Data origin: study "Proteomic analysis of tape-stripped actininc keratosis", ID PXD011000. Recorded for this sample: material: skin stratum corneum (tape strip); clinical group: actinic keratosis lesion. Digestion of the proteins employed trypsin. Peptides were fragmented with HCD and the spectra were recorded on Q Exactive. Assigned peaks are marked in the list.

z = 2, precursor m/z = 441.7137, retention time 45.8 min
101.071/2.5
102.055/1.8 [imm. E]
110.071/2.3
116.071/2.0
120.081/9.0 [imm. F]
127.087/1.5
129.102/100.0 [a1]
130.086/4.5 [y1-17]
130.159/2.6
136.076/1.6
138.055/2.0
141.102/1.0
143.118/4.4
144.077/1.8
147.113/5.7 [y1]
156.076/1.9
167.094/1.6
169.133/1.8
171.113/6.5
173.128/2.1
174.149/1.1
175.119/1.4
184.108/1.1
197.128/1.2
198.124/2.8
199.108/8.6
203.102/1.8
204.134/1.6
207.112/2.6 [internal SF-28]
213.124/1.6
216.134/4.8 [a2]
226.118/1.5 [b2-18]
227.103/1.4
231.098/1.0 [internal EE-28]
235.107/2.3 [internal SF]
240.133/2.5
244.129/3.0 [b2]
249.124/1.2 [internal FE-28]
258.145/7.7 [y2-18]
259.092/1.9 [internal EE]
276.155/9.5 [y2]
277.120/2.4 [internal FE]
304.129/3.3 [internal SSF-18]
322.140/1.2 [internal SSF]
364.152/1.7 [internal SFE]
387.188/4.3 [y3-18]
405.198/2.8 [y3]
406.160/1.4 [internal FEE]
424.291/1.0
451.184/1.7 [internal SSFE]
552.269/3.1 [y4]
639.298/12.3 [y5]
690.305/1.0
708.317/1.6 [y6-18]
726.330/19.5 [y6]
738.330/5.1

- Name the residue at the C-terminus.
  K, that is, lysine.

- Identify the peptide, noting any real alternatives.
  1. (cam)-VSSFEEK	fairly high

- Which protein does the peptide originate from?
  Malate dehydrogenase, mitochondrial (MDH2, P40926), residues 308 to 314.

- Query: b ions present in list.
  b2.

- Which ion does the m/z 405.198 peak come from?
  mz=405.198; ion=y3; description=the last 3 residues (EEK), charge 1+